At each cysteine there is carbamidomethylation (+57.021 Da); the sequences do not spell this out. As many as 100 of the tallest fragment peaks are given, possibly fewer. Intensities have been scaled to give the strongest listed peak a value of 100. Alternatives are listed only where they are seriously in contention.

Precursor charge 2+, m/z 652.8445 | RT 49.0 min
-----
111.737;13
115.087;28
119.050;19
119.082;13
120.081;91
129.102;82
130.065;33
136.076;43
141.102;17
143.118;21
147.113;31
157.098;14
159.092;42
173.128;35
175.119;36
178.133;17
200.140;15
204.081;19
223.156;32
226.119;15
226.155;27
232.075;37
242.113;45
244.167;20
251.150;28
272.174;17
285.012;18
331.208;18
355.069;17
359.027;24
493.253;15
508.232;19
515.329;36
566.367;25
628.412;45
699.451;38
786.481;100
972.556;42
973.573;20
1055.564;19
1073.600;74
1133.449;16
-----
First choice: ACTWSALALGVR
Match confidence: confident, 99%
Competing matches: -
Modifications: only the fixed ones; Matched intensity: 37%; Protein match: TEX13 family member D (Tex13d, A0A0G2JGA3); Taxon: Mus musculus; Measured neutral mass: 1303.674 Da
Labelled peaks: {"y1": 175.119, "y3": 331.208, "y5": 515.329, "y6": 628.412, "y7": 699.451, "y8": 786.481, "y9": 972.556, "y10": 1073.600, "b2": 232.075, "a2": 204.081, "immonium W": 159.092}

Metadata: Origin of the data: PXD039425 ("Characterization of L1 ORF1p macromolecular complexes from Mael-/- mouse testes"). The sample was obtained from Mus musculus. The sample: strain: C57BL/6; material: testis extract; genotype: Mael knockout; time: 3 months of age; treatment: anti-ORF1p immunoprecipitation; extract: 300 mM KCl wash; rnase treatment: none. Proteolysis: trypsin. Spectra were acquired by HCD fragmentation; the instrument was Q Exactive.